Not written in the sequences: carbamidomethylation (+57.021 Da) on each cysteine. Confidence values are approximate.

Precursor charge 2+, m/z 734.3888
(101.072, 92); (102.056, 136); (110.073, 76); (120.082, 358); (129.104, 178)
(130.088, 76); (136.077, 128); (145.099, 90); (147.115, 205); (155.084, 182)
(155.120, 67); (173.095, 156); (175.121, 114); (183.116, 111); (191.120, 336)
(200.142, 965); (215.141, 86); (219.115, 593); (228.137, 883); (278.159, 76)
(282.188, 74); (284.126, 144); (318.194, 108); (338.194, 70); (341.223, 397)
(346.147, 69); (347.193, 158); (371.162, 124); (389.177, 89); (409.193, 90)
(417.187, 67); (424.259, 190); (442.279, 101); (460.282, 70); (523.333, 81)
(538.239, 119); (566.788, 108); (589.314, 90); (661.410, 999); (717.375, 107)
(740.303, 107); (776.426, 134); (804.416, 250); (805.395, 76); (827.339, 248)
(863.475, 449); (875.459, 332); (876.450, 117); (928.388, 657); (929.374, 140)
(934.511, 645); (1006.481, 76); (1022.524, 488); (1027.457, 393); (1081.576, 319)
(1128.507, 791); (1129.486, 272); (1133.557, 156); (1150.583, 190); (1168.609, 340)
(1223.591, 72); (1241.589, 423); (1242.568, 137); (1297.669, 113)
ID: AFVQFASQEIAEK, toss-up, 50%; AFVQFASQELAEK, toss-up, 50%
The I/L forms fit the peaks equally well.
Neutral mass: 1466.763 Da
Fragment assignments for the first candidate: 101.072 [imm Q]; 102.056 [imm E]; 120.082 [imm F]; 129.104 [y1-18]; 130.088 [y1-17]; 147.115 [y1]; 191.120 [a2]; 219.115 [b2]; 347.193 [y3]; 460.282 [y4]; 566.788 [y10-18(2+)]; 589.314 [y5]; 717.375 [y6]; 804.416 [y7]; 875.459 [y8]; 1022.524 [y9]; 1133.557 [y10-17]; 1150.583 [y10]

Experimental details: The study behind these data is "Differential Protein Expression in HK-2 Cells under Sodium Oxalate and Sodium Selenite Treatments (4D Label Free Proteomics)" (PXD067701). The sample was taken from Homo sapiens. Peptides were generated by digestion with trypsin. For these measurements the instrument was Q Exactive and fragmentation was done by HCD.